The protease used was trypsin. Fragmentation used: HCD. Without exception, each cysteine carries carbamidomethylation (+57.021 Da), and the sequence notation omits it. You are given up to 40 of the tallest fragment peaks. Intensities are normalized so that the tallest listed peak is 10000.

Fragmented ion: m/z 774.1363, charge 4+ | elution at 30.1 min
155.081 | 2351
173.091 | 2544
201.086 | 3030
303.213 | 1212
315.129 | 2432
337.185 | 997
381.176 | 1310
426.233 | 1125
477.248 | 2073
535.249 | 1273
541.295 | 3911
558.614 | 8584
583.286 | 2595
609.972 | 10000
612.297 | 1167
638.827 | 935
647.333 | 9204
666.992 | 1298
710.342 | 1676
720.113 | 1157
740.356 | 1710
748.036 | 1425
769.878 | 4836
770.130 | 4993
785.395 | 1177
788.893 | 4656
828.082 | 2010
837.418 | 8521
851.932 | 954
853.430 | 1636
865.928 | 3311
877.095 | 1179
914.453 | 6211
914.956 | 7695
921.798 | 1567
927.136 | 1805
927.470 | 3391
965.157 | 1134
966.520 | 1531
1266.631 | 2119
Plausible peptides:
* AENPSIQLLEGNPGPPADPDGGPRPQADRK, 90%
Molecular formula: C131H209N41O46 | Precursor mass error: -3.7 ppm | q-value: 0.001 | Observed mass: 3092.516 Da | Cleavage: one end was not made by the enzyme
Ion assignments:
303.21 → y2+
541.30 → y10++
647.33 → y12++
788.89 → y15++
837.42 → y16++
558.61 → y16+++
865.93 → y17++
914.45 → y18++
609.97 → y18+++
666.99 → y20+++
785.40 → y23+++
828.08 → y24+++
927.14 → y27+++
965.16 → y28+++
201.09 → b2+
315.13 → b3+
612.30 → b6+
740.36 → b7+
853.43 → b8+
966.52 → b9+
1266.63 → b12+
638.83 → y12-NH3++
173.09 → a2+
769.88 → precursor-NH3++++
155.08 → PG internal
381.18 → PPAD internal
426.23 → PSIQ internal
535.25 → PGPPAD internal
770.13 → precursor-NH3++++ 13C
914.96 → y18++ 13C
927.47 → y27+++ 13C